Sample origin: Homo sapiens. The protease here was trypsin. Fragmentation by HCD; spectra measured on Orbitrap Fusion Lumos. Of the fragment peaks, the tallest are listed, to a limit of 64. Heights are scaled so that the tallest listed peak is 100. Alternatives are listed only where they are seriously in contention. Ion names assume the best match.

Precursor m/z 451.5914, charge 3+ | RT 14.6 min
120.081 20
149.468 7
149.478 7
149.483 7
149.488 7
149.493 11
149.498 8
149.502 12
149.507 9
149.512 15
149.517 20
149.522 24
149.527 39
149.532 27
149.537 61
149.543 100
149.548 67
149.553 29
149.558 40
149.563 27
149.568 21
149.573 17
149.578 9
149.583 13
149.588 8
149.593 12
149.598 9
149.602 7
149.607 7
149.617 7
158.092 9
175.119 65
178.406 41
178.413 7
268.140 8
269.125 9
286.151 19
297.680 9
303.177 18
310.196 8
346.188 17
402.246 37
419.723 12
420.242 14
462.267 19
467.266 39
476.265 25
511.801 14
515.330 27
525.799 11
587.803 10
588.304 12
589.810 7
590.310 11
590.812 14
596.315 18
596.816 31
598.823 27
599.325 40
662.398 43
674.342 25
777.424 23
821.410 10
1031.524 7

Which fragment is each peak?
120.081 Imm-F, 158.092 y(1)-NH3, 175.119 y(1), 286.151 y(2)-NH3, 303.177 y(2), 346.188 b(3)²⁺, 402.246 y(3), 419.723 b(4)²⁺, 420.242 b(1), 467.266 y(7)²⁺, 476.265 b(5)²⁺, 515.330 y(4), 525.799 b(6)²⁺, 662.398 y(5), 674.342 b(3)-NH3, 777.424 y(6), 821.410 b(4)-NH3

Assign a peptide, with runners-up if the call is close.
[+304.2071]-DRDFLVQR (99%)

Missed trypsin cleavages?
1 (after R2).

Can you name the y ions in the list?
y1, y2, y3, y4, y5, y6 and y7.